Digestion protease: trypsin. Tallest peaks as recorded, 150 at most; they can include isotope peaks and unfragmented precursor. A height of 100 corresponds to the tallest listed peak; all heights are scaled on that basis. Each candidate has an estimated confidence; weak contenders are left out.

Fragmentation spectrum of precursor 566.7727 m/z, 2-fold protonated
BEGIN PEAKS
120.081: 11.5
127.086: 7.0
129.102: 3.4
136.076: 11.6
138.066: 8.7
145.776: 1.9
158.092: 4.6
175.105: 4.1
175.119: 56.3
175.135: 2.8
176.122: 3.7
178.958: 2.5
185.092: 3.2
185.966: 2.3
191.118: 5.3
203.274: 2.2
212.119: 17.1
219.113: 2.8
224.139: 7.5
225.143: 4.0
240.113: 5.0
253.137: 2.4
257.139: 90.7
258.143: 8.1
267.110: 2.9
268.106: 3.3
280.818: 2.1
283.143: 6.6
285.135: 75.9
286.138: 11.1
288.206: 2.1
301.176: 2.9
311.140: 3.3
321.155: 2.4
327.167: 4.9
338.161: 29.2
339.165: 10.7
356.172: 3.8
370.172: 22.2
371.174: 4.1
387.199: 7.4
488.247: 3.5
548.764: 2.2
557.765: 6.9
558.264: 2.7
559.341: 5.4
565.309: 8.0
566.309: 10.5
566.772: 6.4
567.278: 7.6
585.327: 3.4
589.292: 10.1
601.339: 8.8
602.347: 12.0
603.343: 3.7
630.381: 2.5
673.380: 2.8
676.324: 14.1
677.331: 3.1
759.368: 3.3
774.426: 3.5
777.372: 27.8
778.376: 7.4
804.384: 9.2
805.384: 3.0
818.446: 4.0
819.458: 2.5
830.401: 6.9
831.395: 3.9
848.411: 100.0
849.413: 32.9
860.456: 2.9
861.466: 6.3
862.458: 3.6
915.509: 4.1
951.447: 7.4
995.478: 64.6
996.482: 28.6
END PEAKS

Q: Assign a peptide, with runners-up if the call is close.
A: HFATSTTPDR, 0.99

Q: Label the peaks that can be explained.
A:
175.119	y1
387.199	y3
488.247	y4
589.292	y5
676.324	y6
777.372	y7
848.411	y8
995.478	y9
285.135	b2
356.172	b3
158.092	y1-NH3
370.172	y3-NH3
759.368	y7-H2O
830.401	y8-H2O
338.161	b3-H2O
257.139	a2
557.765	prec-H2O^2
566.772	prec^2
191.118	int FA-CO
219.113	int FA
120.081	imm(F)
176.122	y1+i
258.143	a2+i
286.138	b2+i
339.165	b3-H2O+i
371.174	y3-NH3+i
558.264	prec-H2O^2+i
567.278	prec^2+i
677.331	y6+i
778.376	y7+i
849.413	y8+i
996.482	y9+i

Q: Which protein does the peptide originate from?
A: Dynein axonemal heavy chain 7 (PTSG_07966, F2UGU8, Salpingoeca rosetta), residues 1801 to 1810.